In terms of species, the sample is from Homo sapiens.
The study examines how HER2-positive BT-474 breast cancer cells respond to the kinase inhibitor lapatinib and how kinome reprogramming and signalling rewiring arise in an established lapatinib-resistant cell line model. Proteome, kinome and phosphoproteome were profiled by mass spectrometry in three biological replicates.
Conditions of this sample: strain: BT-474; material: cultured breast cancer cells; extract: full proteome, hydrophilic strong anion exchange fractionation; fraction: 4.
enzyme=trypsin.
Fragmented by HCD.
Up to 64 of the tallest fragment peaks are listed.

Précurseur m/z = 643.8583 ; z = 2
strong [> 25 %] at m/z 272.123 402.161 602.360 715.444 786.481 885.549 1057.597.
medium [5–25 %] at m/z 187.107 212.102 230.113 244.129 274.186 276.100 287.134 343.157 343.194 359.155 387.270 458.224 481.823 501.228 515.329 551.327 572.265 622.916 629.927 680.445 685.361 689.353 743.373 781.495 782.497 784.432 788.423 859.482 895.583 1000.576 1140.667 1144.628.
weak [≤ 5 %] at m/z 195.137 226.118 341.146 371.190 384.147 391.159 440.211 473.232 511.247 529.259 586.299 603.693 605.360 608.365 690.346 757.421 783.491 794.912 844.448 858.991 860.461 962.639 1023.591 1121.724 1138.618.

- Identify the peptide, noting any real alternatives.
  (carb)-SVGDVALSQIVR - almost certain

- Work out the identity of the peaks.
  274.186 y2; 387.270 y3; 515.329 y4; 602.360 y5; 715.444 y6; 786.481 y7; 885.549 y8; 1000.576 y9; 1057.597 y10; 230.113 b2; 287.134 b3; 402.161 b4; 501.228 b5; 572.265 b6; 212.102 b2-H2O; 384.147 b4-H2O; 473.232 a5; 272.123 int VGD; 371.190 int VGDV